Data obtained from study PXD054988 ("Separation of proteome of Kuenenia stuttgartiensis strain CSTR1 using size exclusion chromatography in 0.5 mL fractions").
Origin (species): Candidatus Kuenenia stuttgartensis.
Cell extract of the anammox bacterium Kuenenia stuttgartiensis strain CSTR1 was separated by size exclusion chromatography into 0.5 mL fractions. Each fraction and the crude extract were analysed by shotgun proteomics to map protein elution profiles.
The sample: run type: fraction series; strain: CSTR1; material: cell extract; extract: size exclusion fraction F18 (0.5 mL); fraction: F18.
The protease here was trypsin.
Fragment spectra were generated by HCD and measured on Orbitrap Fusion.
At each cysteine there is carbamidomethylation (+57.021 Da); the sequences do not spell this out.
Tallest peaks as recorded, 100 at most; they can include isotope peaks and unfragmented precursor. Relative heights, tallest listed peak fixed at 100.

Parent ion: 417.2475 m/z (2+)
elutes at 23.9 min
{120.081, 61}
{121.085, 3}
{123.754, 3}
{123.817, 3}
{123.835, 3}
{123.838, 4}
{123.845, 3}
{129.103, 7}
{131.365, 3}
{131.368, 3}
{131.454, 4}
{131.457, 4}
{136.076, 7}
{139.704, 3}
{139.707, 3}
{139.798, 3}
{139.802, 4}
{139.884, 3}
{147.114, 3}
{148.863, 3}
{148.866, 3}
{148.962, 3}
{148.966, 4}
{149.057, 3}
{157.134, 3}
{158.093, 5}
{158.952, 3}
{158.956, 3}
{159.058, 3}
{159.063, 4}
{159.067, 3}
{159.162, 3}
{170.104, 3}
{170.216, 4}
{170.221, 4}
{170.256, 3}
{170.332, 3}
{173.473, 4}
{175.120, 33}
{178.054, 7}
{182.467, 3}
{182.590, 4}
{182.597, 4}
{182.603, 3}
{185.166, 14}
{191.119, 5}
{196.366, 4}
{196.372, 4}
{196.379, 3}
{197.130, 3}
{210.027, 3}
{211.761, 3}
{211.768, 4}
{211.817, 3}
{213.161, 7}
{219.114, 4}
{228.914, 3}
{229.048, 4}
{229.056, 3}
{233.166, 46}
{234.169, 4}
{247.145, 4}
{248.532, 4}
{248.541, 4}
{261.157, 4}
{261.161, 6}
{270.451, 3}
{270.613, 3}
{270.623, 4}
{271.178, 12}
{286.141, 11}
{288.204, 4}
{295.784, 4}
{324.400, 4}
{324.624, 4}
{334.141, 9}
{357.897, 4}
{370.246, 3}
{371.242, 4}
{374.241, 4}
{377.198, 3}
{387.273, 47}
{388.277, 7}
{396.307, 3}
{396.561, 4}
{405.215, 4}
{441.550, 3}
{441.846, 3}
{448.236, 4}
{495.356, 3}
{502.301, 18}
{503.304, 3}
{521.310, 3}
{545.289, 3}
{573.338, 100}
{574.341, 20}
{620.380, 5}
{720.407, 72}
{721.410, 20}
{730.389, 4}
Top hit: IFADVLR
Assignment confidence: firm
Runners-up: none in contention
PTMs: none; Intensity explained: 65%
Interpreted peaks: [(573.34, "y5"), (720.41, "y6"), (120.08, "imm(F)"), (387.27, "y3"), (233.17, "a2"), (175.12, "y1"), (721.41, "y6 isotope"), (574.34, "y5 isotope"), (502.30, "y4"), (185.17, "internal VL-CO"), (271.18, "y2-NH3"), (286.14, "internal ADV"), (334.14, "internal FAD"), (213.16, "internal VL"), (388.28, "y3 isotope"), (261.16, "b2"), (191.12, "internal FA-CO"), (158.09, "y1-NH3"), (234.17, "a2 isotope"), (288.20, "y2"), (219.11, "internal FA"), (503.30, "y4 isotope"), (121.09, "imm(F) isotope"), (370.25, "y3-NH3")]